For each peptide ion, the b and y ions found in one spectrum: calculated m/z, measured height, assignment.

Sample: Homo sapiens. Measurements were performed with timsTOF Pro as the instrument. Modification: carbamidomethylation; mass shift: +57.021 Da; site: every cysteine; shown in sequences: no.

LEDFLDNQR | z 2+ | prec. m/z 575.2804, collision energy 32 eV
243.134(27) b2
358.161(33) b3
417.220(99) y3
505.229(68) b4
532.247(57) y4
618.313(50) b5
645.331(100) y5
733.340(55) b6
792.400(63) y6
907.427(74) y7
1036.469(60) y8

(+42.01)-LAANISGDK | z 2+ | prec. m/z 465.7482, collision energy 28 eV
262.140(76) y2
298.176(61) b3
319.161(91) y3
406.193(100) y4
525.303(43) b5
633.320(82) y6
669.357(11) b7
704.357(93) y7

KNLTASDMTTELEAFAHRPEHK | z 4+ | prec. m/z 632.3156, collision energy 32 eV
528.314(38) b5
532.258(63) b10 2+
611.310(47) y10 2+
615.346(52) b6
666.368(39) y5
667.852(64) y11 2+
730.373(53) b7
732.373(100) y12 2+
782.897(71) y13 2+
803.427(13) y6
833.421(41) y14 2+
861.413(26) b8
862.414(36) b16 2+
874.464(38) y7
962.461(44) b9
1021.533(19) y8
1092.570(41) y9
1192.551(23) b11
1221.612(57) y10

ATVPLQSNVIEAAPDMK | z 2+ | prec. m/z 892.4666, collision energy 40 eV
278.153(69) y2
482.297(35) b5
490.233(100) y4
561.270(64) y5
610.356(100) b6
632.307(61) y6
761.350(61) y7
811.431(79) b8
874.434(37) y8
910.499(61) b9
973.502(15) y9
1023.583(20) b10
1087.545(42) y10
1302.636(70) y12
1512.773(55) y14

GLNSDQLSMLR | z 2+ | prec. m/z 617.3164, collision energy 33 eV
285.156(53) b3
419.243(75) y3
506.276(100) y4
615.273(61) b6
619.360(60) y5
728.357(44) b7
747.418(50) y6
862.445(61) y7
949.477(74) y8
1063.520(39) y9

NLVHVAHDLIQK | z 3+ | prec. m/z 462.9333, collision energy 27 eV
275.171(50) y2
443.730(63) b8 2+
501.340(71) y4
530.799(65) y9 2+
563.330(45) b5
580.333(59) y10 2+
616.366(68) y5
636.875(42) y11 2+
753.425(57) y6
824.462(96) y7
886.453(38) b8
923.531(100) y8
999.537(42) b9

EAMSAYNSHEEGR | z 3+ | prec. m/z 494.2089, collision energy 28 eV
357.662(86) y6 2+
361.183(82) y3
490.226(54) y4
496.215(91) y8 2+
627.284(100) y5
640.770(78) y11 2+
714.317(77) y6
828.359(44) y7
991.423(95) y8

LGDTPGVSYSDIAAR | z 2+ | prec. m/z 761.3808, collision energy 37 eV
286.140(68) b3
387.187(68) b4
430.277(100) y4
484.240(20) b5
545.304(54) y5
632.336(24) y6
640.330(56) b7
795.400(82) y7
882.432(46) y8
981.500(65) y9
1038.521(39) y10
1135.574(72) y11

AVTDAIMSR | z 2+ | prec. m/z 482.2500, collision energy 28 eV
262.151(25) y2
393.191(61) y3
506.276(55) y4
577.313(85) y5
692.340(67) y6
702.349(4) b7
793.387(100) y7
892.456(30) y8

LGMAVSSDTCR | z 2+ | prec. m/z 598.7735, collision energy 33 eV
302.153(55) b3
373.190(63) b4
436.197(33) y3
551.224(35) y4
559.291(34) b6
638.256(58) y5
725.288(94) y6
824.357(74) y7
895.394(100) y8
1026.434(36) y9
1083.456(40) y10

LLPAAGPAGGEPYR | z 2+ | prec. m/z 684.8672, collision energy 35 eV
435.235(86) y3
564.278(52) y4
621.299(73) y5
678.321(67) y6
691.414(60) b8
749.358(100) y7
805.457(64) b10
846.410(70) y8
903.432(60) y9
974.469(63) y10
1045.506(87) y11
1142.559(58) y12